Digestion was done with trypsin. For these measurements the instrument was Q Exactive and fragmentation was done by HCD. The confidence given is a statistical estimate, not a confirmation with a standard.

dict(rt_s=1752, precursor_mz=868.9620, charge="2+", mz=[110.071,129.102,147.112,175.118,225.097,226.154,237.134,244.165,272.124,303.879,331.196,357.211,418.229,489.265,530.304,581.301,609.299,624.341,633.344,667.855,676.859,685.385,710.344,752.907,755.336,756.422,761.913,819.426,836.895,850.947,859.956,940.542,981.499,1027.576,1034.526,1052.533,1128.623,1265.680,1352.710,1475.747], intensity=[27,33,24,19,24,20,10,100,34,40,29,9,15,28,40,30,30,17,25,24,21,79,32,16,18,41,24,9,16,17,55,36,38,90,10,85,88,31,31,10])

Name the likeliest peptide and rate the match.
VDGISHTSALAPVASSPK [99%]

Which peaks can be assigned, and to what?
- y1, 147.11
- y2, 244.17
- y3, 331.20
- y4, 418.23
- y5, 489.27
- y7, 685.39
- y8, 756.42
- y10, 940.54
- y11, 1027.58
- y12, 1128.62
- y13, 1265.68
- y13 2+, 633.34
- y14, 1352.71
- y14 2+, 676.86
- y16 2+, 761.91
- y17 2+, 819.43
- b3, 272.12
- b6, 609.30
- b7, 710.34
- b10, 981.50
- b11, 1052.53
- y1-H2O, 129.10
- y2-H2O, 226.15
- y13-H2O 2+, 624.34
- y14-H2O 2+, 667.86
- y16-H2O 2+, 752.91
- b11-H2O, 1034.53
- b16-H2O, 1475.75
- a6, 581.30
- precursor-H2O 2+, 859.96
- internal SH, 225.10
- Imm-H, 110.07

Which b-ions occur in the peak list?
b3, b6, b7, b10 and b11.

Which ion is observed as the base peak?
Ion: y2. m/z: 244.165. Corresponds to the last 2 residues (PK), charge 1+.